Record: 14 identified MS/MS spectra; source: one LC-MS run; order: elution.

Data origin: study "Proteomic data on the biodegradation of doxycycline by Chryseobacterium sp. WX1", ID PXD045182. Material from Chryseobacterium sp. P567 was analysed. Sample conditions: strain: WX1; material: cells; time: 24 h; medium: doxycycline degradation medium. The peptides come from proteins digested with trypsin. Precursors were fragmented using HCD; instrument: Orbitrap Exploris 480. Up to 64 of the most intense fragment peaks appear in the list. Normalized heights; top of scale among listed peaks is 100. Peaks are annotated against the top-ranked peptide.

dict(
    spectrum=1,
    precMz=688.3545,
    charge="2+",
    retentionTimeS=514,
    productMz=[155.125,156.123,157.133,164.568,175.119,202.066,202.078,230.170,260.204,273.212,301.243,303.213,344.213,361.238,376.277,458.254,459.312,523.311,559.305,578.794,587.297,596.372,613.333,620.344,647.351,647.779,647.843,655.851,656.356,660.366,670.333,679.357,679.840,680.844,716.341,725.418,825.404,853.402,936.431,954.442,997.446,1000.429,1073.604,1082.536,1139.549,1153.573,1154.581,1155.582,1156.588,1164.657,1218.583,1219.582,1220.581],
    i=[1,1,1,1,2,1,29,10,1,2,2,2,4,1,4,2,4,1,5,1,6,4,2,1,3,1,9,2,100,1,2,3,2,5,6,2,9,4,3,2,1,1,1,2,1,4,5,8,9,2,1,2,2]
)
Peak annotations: y1 +K[+229.1629] 376.277 | y2 +M[+15.9949] 523.311 | y3 +H 660.366 | b1 +[+229.1629]-N 344.213 | b2 +N 458.254 | b3 +E 587.297 | b4 +E 716.341 | b5 +H 853.402 | b6 +M[+15.9949] 1000.429 | y2-64 459.312 | y3-64 596.372 | y4-64 725.418 | b6-64 936.431 | a3 559.305 | a5 825.404 | precursor-64^2 656.356 | precursor-18^2 679.357 | precursor-17^2 679.840 | tag ion 230.170
Putative IDs:
- [+229.1629]-NNEEHM[+15.9949]K[+229.1629] [0.90]
Monoisotopic mass: 1374.6967 Da

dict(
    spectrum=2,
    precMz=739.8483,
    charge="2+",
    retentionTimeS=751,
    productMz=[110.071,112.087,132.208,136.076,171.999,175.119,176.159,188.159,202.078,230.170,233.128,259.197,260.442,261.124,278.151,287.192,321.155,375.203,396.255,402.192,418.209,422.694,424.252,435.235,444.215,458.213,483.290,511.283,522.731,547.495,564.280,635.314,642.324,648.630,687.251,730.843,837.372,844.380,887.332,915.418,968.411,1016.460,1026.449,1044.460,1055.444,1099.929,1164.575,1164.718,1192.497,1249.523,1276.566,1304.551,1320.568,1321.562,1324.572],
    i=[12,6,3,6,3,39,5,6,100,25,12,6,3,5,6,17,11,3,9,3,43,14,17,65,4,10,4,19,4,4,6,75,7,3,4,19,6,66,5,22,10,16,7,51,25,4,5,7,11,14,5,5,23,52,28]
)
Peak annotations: y1 +R 175.119 | y3 +PY 435.235 | y4 +E 564.280 | y5 +A 635.314 | y7 +SD 837.372 | y8 +M 968.411 | y9 +S 1055.444 | y10 +H 1192.497 | b1 +[+229.1629]-G 287.192 | b2 +H 424.252 | b3 +S 511.283 | b4 +M 642.324 | b6 +SD 844.380 | b6^2 422.694 | b7 +A 915.418 | b7^2 458.213 | b8 +E 1044.460 | b8^2 522.731 | y2-17 321.155 | y3-17 418.209 | b8-18 1026.449 | a1 259.197 | a2 396.255 | a3 483.290 | a8 1016.460 | precursor-18^2 730.843 | internal PY-28 233.128 | internal PY 261.124 | imm. H 110.071 | imm. R-17 112.087 | imm. Y 136.076 | tag ion 230.170
Putative IDs:
- [+229.1629]-GHSMSDAEPYR [0.99]
Monoisotopic mass: 1477.6823 Da

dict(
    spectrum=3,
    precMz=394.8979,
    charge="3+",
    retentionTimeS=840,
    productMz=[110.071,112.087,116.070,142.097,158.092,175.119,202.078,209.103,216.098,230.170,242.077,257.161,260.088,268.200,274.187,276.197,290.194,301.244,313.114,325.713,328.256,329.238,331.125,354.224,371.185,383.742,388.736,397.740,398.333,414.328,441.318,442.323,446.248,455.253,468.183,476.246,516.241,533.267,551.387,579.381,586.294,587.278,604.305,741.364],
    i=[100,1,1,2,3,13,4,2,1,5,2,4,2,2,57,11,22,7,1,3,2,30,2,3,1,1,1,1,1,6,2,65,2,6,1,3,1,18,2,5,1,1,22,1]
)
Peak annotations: y1 +R 175.119 | y2 +V 274.187 | y4 +SD 476.246 | y5 +G 533.267 | y6 +A 604.305 | y7 +H 741.364 | y7^2 371.185 | b1 +[+229.1629]-V 329.238 | b2 +L 442.323 | b3 +H 579.381 | b3^2 290.194 | b4^2 +A 325.713 | b5^2 +G 354.224 | b6^2 +S 397.740 | b7^2 +D 455.253 | y1-17 158.092 | y2-17 257.161 | y5-17 516.241 | y6-18 586.294 | y6-17 587.278 | b6-18^2 388.736 | b7-18^2 446.248 | a1 301.244 | a2 414.328 | a3 551.387 | internal HA 209.103 | internal AGS 216.098 | internal GSD-18 242.077 | internal GSD 260.088 | internal AGSD 331.125 | imm. H 110.071 | imm. R-17 112.087 | tag ion 230.170
Putative IDs:
- [+229.1629]-VLHAGSDVR [0.99]
Monoisotopic mass: 1181.6720 Da

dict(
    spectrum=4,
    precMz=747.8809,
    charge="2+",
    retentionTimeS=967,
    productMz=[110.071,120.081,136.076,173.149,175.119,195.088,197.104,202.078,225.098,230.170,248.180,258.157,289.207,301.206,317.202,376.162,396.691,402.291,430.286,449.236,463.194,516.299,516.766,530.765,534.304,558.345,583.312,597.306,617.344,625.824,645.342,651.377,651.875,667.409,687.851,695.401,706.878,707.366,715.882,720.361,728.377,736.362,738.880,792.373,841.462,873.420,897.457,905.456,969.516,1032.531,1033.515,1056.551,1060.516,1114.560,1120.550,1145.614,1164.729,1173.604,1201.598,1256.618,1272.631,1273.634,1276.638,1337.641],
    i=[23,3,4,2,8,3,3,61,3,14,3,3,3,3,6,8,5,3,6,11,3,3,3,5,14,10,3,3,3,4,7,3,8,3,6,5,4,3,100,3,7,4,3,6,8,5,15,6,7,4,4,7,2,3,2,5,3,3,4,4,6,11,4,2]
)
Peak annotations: y1 +R 175.119 | b1 +[+229.1629]-S 317.202 | b2 +L 430.286 | b3 +Q 558.345 | b4 +H 695.401 | b6 +SD 897.457 | b6^2 449.236 | b7 +Y 1060.516 | b7^2 530.765 | b8 +I 1173.604 | y2-64 258.157 | y4-64 534.304 | y6-64 736.362 | y7-64 873.420 | y9-64 1114.560 | a1 289.207 | a2 402.291 | a4 667.409 | a7 1032.531 | a8 1145.614 | precursor-64^2 715.882 | precursor-18^2 738.880 | imm. H 110.071 | imm. Y 136.076 | tag ion 230.170
Putative IDs:
- [+229.1629]-SLQHSDYIM[+15.9949]R [0.99]
Monoisotopic mass: 1493.7500 Da

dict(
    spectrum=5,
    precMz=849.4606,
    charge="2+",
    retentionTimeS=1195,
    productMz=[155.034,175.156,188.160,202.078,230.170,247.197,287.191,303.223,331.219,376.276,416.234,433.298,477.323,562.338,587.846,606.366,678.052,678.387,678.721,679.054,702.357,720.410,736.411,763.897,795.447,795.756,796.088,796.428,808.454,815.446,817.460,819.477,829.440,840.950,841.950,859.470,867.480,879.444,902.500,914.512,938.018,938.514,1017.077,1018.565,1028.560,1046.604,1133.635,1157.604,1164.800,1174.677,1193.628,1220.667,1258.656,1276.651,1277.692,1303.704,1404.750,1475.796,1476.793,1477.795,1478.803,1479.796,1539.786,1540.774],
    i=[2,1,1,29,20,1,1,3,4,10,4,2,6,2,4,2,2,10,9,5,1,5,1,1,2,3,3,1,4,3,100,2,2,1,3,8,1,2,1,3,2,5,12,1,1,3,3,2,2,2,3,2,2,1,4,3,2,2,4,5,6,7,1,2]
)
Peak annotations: y1 +K[+229.1629] 376.276 | y2 +T 477.323 | y3 +E 606.366 | y4 +N 720.410 | y5 +V 819.477 | y8 +GGL 1046.604 | y9 +S 1133.635 | y10 +S 1220.667 | b1 +[+229.1629]-T 331.219 | b7 879.444 | y11-64 1303.704 | b6-64 702.357 | b7-64 815.446 | b8-64 914.512 | b9-64 1028.560 | b10-64 1157.604 | b11-64 1258.656 | a1 303.223 | precursor-64^2 817.460 | precursor-17^2 840.950 | tag ion 230.170
Putative IDs:
- [+229.1629]-TM[+15.9949]SSGGLVNETK[+229.1629] [0.90]
Monoisotopic mass: 1696.9071 Da

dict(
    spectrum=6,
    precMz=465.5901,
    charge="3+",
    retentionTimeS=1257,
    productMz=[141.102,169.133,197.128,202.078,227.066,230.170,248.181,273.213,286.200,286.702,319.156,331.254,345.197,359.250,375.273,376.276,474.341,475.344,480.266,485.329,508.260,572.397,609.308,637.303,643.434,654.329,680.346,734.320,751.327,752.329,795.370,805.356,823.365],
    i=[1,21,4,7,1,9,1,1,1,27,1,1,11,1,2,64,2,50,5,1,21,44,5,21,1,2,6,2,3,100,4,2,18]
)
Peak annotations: y1 +K[+229.1629] 376.276 | y2 +V 475.344 | y3 +P 572.397 | y3^2 286.702 | y4 +A 643.434 | b1 +[+229.1629]-D 345.197 | b2 +Y 508.260 | b3 +E 637.303 | b4 +D 752.329 | b5 +A 823.365 | y1-17 359.250 | b4-18 734.320 | b5-18 805.356 | a2 480.266 | a3 609.308 | a5 795.370 | internal PV-28 169.133 | internal PV 197.128 | tag ion 230.170
Putative IDs:
- [+229.1629]-DYEDAPVK[+229.1629] [0.99]
Monoisotopic mass: 1393.7495 Da

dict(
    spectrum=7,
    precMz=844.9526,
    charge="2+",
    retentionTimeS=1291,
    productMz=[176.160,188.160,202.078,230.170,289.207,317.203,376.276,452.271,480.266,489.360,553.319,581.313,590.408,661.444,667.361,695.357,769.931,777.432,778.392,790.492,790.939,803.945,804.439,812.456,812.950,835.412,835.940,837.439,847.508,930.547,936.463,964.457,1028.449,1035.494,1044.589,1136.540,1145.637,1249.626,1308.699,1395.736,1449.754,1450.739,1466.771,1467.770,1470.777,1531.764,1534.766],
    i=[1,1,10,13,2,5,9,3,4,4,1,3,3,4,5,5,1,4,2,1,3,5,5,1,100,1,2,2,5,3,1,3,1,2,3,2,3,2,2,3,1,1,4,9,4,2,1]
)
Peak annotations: y1 +K[+229.1629] 376.276 | y2 +L 489.360 | y3 +T 590.408 | y4 +A 661.444 | y5 +E 790.492 | y6 +G 847.508 | b1 +[+229.1629]-S 317.203 | b2 +Y 480.266 | b3 +T 581.313 | b4 +N 695.357 | b7 +M[+15.9949]GE 1028.449 | y7-64 930.547 | y8-64 1044.589 | y9-64 1145.637 | y10-64 1308.699 | b5-64 778.392 | b6-64 835.412 | b7-64 964.457 | b8-64 1035.494 | b9-64 1136.540 | b10-64 1249.626 | a1 289.207 | a2 452.271 | a3 553.319 | a4 667.361 | precursor-64^2 812.950 | precursor-18^2 835.940 | tag ion 230.170
Putative IDs:
- [+229.1629]-SYTNM[+15.9949]GEATLK[+229.1629] [0.99]
Monoisotopic mass: 1687.8857 Da

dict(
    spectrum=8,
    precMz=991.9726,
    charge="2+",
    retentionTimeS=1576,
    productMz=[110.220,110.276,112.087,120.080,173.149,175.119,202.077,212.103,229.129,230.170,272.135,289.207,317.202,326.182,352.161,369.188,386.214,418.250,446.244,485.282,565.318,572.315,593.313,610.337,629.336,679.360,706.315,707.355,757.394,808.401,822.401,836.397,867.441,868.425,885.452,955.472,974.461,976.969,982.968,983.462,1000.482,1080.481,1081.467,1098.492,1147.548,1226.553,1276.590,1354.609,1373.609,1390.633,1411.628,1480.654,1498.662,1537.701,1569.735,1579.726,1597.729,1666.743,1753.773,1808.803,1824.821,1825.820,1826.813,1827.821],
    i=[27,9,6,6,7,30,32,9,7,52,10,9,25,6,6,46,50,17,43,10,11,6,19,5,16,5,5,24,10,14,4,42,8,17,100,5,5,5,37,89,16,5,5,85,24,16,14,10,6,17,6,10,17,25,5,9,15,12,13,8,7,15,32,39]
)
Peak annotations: y1 +R 175.119 | y3 +PN 386.214 | y4 +V 485.282 | y5 +S 572.315 | y6 +G 629.336 | y7 +Q 757.394 | y8 +Q 885.452 | y9 +D 1000.482 | y10 +F 1147.548 | y11 +E 1276.590 | y12 +N 1390.633 | y13 +F 1537.701 | y14 +E 1666.743 | b1 +[+229.1629]-S 317.202 | b2 +E 446.244 | b3 +F 593.313 | b4 +N 707.355 | b5 +E 836.397 | b6 +F 983.462 | b7 +D 1098.492 | b8 +Q 1226.553 | b9 +Q 1354.609 | b10 +G 1411.628 | b11 +S 1498.662 | b12 +V 1597.729 | y2-17 272.135 | y3-17 369.188 | y8-18 867.441 | y8-17 868.425 | y12-17 1373.609 | b7-18 1080.481 | b7-17 1081.467 | b11-18 1480.654 | b12-18 1579.726 | a1 289.207 | a2 418.250 | a3 565.318 | a4 679.360 | a5 808.401 | a6 955.472 | a12 1569.735 | precursor-18^2 982.968 | internal PN 212.103 | imm. R-17 112.087 | imm. F 120.080 | tag ion 230.170
Putative IDs:
- [+229.1629]-SEFNEFDQQGSVPNR [0.99]
Monoisotopic mass: 1981.9333 Da

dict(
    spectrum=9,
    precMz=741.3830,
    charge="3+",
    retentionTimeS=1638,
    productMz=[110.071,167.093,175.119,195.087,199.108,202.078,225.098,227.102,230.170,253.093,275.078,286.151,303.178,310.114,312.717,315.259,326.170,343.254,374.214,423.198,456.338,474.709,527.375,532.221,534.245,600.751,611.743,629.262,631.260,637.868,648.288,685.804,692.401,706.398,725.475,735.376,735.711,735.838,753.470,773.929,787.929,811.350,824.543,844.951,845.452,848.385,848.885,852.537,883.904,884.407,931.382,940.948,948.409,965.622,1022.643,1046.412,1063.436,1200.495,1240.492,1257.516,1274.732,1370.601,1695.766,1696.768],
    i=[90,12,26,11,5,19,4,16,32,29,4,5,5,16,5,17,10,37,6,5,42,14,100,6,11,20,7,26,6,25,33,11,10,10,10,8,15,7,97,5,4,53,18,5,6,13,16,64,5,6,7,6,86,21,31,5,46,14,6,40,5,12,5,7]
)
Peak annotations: y1 +R 175.119 | y2 +Q 303.178 | y3 +A 374.214 | y4 +C[+57.0215] 534.245 | y5 +N 648.288 | y6 +Y 811.350 | y7 +H 948.409 | y7^2 474.709 | y8 +D 1063.436 | y8^2 532.221 | y9 +H 1200.495 | y9^2 600.751 | y10 +G 1257.516 | y10^2 629.262 | y11 +I 1370.601 | y11^2 685.804 | y14 +PEV 1695.766 | y14^2 848.385 | y15^2 +A 883.904 | b1 +[+229.1629]-I 343.254 | b2 +L 456.338 | b3 +A 527.375 | b5 +PE 753.470 | b6 +V 852.537 | b7 +I 965.622 | b8 +G 1022.643 | b10 +HD 1274.732 | b10^2 637.868 | b11^2 +H 706.398 | b12^2 +Y 787.929 | b13^2 +N 844.951 | y2-17 286.151 | y5-17 631.260 | y7-17 931.382 | y8-17 1046.412 | y10-17 1240.492 | a1 315.259 | a5 725.475 | a6 824.543 | precursor-18^3 735.376 | precursor-17^3 735.711 | internal GH-28 167.093 | internal GH 195.087 | internal PE-28 199.108 | internal HD-28 225.098 | internal PE 227.102 | internal HD 253.093 | internal NC[+57.0215] 275.078 | internal GHD 310.114 | internal PEV 326.170 | internal IGHD 423.198 | imm. H 110.071 | tag ion 230.170 | b13^2+i 845.452 | y14^2+i 848.885 | y15^2+i 884.407 | y14+i 1696.768
Putative IDs:
- [+229.1629]-ILAPEVIGHDHYNC[+57.0215]AQR [0.99]
Monoisotopic mass: 2221.1265 Da

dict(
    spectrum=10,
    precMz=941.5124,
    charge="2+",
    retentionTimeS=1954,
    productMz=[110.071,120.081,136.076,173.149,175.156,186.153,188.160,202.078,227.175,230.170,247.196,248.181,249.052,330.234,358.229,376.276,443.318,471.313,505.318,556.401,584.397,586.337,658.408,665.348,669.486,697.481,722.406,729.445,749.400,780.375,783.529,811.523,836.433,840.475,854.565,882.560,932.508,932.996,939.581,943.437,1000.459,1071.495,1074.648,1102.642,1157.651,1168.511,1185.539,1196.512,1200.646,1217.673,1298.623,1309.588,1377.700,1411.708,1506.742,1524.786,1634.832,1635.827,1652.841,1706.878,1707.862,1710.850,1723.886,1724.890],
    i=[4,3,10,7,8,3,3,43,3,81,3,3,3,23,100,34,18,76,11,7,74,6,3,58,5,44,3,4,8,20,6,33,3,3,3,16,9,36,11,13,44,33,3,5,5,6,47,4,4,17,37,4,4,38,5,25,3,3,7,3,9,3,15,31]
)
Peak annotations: y1 +K[+229.1629] 376.276 | y2 +E 505.318 | y3 +C[+57.0215] 665.348 | y4 +D 780.375 | y5 +Y 943.437 | y6 +G 1000.459 | y7 +A 1071.495 | y8 +N 1185.539 | y9 +L 1298.623 | y10 +L 1411.708 | y11 +I 1524.786 | b1 +[+229.1629]-Q 358.229 | b2 +I 471.313 | b3 +L 584.397 | b4 +L 697.481 | b5 +N 811.523 | b6 +A 882.560 | b7 +G 939.581 | b8 +Y 1102.642 | b9 +D 1217.673 | b10 +C[+57.0215] 1377.700 | b11 +E 1506.742 | y8-17 1168.511 | b9-17 1200.646 | a1 330.234 | a2 443.318 | a3 556.401 | a4 669.486 | a5 783.529 | a6 854.565 | a8 1074.648 | precursor-18^2 932.508 | precursor-17^2 932.996 | internal IL 227.175 | imm. Y 136.076 | tag ion 230.170
Putative IDs:
- [+229.1629]-QILLNAGYDC[+57.0215]EK[+229.1629] [0.99]
Monoisotopic mass: 1881.0072 Da

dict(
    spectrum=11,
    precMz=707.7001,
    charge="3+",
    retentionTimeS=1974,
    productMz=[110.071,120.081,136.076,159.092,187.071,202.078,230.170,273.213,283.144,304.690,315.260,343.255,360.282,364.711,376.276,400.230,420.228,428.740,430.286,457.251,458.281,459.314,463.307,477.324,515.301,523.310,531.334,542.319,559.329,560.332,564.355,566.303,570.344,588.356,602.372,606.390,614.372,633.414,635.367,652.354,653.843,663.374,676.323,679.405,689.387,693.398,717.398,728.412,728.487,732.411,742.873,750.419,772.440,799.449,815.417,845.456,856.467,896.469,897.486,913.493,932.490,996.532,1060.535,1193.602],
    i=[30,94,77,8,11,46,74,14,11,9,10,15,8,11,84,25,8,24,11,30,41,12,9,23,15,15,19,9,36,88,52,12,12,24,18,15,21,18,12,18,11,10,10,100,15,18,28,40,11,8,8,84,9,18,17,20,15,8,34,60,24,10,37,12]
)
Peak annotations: y1 +K[+229.1629] 376.276 | y2 +M[+15.9949] 523.310 | y3 +E 652.354 | y4 +Y 815.417 | b2 +[+229.1629]-TV 430.286 | b3 +T 531.334 | b4 +A 602.372 | b5 +D 717.398 | b6 +Q 845.456 | b7 +S 932.490 | b9 +FN 1193.602 | y2-64 459.314 | y3-64 588.356 | imm. F 120.081 | imm. Y 136.076 | tag ion 230.170
Putative IDs:
- [+229.1629]-TVTADQSFNLYEM[+15.9949]K[+229.1629] [0.99]
Monoisotopic mass: 2120.0866 Da

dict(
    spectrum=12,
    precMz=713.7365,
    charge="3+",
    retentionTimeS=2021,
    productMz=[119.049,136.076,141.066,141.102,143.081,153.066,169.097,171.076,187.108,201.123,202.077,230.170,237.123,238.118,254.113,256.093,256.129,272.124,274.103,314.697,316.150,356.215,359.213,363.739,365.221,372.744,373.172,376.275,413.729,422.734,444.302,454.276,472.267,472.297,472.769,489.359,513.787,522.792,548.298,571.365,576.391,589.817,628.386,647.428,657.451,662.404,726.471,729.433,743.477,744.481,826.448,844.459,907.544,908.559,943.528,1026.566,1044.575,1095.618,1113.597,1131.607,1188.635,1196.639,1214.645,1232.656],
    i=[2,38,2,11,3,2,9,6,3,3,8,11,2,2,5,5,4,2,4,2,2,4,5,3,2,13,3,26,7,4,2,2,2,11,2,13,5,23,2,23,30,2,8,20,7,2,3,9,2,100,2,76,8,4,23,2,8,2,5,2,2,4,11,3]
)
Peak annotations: y1 +K[+229.1629] 376.275 | y2 +L 489.359 | y3 +S 576.391 | y4 +A 647.428 | y5 +P 744.481 | y5^2 372.744 | y6 +Y 907.544 | y6^2 454.276 | y8 +ST 1095.618 | b1 +[+229.1629]-E 359.213 | b2 +I 472.297 | b3 +V 571.365 | b4 +G 628.386 | b5 +T 729.433 | b6 +D 844.459 | b7 +V 943.528 | b8 +T 1044.575 | b9 +S 1131.607 | b10 +T 1232.656 | y5-18 726.471 | y5-18^2 363.739 | b6-18 826.448 | b8-18 1026.566 | b9-18 1113.597 | b10-18 1214.645 | a2 444.302 | internal PA-28 141.102 | internal PA 169.097 | internal VT 201.123 | internal PAS-18 238.118 | internal GTD-18 256.093 | internal PAS 256.129 | internal GTD 274.103 | internal TDV 316.150 | internal VGTD 373.172 | imm. Y 136.076 | tag ion 230.170
Putative IDs:
- [+229.1629]-EIVGTDVTSTYPASLK[+229.1629] [0.99]
Monoisotopic mass: 2138.1876 Da

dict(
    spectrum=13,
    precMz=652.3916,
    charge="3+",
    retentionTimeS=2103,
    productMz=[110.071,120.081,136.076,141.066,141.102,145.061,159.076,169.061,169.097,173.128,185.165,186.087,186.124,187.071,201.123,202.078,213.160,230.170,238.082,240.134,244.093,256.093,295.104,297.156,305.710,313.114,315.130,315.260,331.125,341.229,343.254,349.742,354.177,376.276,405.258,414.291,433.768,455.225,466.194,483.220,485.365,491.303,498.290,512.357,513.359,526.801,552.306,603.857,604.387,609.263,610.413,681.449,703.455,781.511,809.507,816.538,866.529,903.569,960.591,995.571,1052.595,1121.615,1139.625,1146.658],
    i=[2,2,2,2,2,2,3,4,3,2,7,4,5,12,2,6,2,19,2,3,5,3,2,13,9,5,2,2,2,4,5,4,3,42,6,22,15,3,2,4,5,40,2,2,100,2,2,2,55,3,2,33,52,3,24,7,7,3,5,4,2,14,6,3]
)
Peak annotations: y1 +K[+229.1629] 376.276 | y2 +D 491.303 | y3 +I 604.387 | y4 +V 703.455 | y5 +I 816.538 | y6 +S 903.569 | y7 +G 960.591 | y9 +GE 1146.658 | b1 +[+229.1629]-L 343.254 | b2 +A 414.291 | b3 +V 513.359 | b4 +P 610.413 | b5 +A 681.449 | b6 +Q 809.507 | b7 +G 866.529 | b8 +E 995.571 | b9 +G 1052.595 | b10 +S 1139.625 | b10-18 1121.615 | a1 315.260 | a3 485.365 | a6 781.511 | internal PA-28 141.102 | internal GS 145.061 | internal GE-28 159.076 | internal GE-18 169.061 | internal PA 169.097 | internal SI-28 173.128 | internal IV-28 185.165 | internal QG 186.087 | internal GE 187.071 | internal SI 201.123 | internal IV 213.160 | internal GEG 244.093 | internal PAQ 297.156 | internal QGE 315.130 | internal GEGS 331.125 | internal PAQG 354.177 | internal PAQGE 483.220 | tag ion 230.170
Putative IDs:
- [+229.1629]-LAVPAQGEGSIVIDK[+229.1629] [0.99]
Monoisotopic mass: 1954.1505 Da

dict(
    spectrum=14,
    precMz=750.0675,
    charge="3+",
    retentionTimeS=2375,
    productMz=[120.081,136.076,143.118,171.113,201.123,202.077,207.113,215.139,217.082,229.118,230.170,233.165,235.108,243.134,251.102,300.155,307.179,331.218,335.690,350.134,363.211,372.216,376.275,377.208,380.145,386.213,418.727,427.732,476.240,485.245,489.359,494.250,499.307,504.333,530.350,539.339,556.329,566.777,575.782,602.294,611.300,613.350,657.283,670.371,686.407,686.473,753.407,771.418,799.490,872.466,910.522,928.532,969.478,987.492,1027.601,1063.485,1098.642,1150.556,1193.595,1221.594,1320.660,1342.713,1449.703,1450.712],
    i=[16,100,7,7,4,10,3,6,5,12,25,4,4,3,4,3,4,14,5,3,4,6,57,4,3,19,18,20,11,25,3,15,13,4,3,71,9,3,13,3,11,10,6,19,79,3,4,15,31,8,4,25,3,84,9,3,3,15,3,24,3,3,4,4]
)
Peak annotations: y1 +K[+229.1629] 376.275 | y2 +Y 539.339 | y3 +F 686.407 | y4 +I 799.490 | y5 +E 928.532 | y6 +V 1027.601 | y7 +A 1098.642 | b1 +[+229.1629]-T 331.218 | b3 +PA 499.307 | b4 +G 556.329 | b5 +G 613.350 | b6 +G 670.371 | b7 +T 771.418 | b8 +T 872.466 | b9 +D 987.492 | b10 +Y 1150.556 | b11 +A 1221.594 | b12 +V 1320.660 | b13 +E 1449.703 | y5-18 910.522 | b7-18 753.407 | b9-18 969.478 | a11 1193.595 | internal AV-28 143.118 | internal AV 171.113 | internal VE-28 201.123 | internal YA-28 207.113 | internal EI-28 215.139 | internal TD 217.082 | internal VE 229.118 | internal YA 235.108 | internal EI 243.134 | internal AVE 300.155 | internal DYA 350.134 | internal TDY 380.145 | imm. F 120.081 | imm. Y 136.076 | tag ion 230.170 | b13+i 1450.712
Putative IDs:
- [+229.1629]-TPAGGGTTDYAVEIFYK[+229.1629] [0.99]
Monoisotopic mass: 2247.1829 Da